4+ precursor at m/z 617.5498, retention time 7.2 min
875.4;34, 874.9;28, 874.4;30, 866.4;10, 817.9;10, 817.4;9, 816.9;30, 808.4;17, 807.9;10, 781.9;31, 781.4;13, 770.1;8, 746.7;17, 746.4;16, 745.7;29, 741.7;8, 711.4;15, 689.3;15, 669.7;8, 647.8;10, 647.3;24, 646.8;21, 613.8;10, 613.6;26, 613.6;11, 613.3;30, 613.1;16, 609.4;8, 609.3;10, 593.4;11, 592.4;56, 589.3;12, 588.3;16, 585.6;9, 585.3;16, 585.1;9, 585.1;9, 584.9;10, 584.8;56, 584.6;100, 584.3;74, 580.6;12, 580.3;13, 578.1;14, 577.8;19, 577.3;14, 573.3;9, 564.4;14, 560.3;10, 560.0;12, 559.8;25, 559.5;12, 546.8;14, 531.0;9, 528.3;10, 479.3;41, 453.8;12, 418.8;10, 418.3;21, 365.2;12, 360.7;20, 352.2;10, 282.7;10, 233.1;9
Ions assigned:
| m/z | ion |
|---|---|
| 233.1 | y2+ |
| 360.7 | b6++ |
| 365.2 | b3+ |
| 418.3 | b7++ |
| 479.3 | b4+ |
| 546.8 | b10++ |
| 592.4 | b5+ |
| 593.4 | b5+ isotope |
| 613.3 | precursor-H2O++++ |
| 646.8 | b12++ |
| 711.4 | b13++ |
| 781.4 | y14++ |
| 816.9 | y15++ |
| 874.4 | y16++ |
Leading candidate: ARHNLKDAGEAEEGKRDKNDVD (99%)
PTMs: none | Formula: C99H163N35O39 | Calculated mass: 2466.1847 Da | Error: -5.9 ppm | Matched intensity: 26% | Cleavages seen: 10 of 21 | Protein match: S-arrestin (SAG, P10523) | Taxon: Homo sapiens | Precursor neutral mass: 2466.170 Da | Stretches of unproven order: A1-H3, G9-E10, A11-E12, G14-D20, V21-D22

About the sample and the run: The analysed material came from Homo sapiens. Proteogenomic atlas of the healthy human neural retina, combining long-read RNA sequencing, whole-genome sequencing and shotgun proteomics to find novel transcript and protein isoforms. Neural retina from three donors without visual impairment was digested with several proteases to maximise coverage and searched against a custom database of predicted novel open reading frames. Sample conditions: material: neural retina; clinical group: healthy (no visual impairment). Proteolysis: chymotrypsin. The instrument was timsTOF Pro 2. Low-resolution MS/MS; allow 0.5 m/z on fragment masses.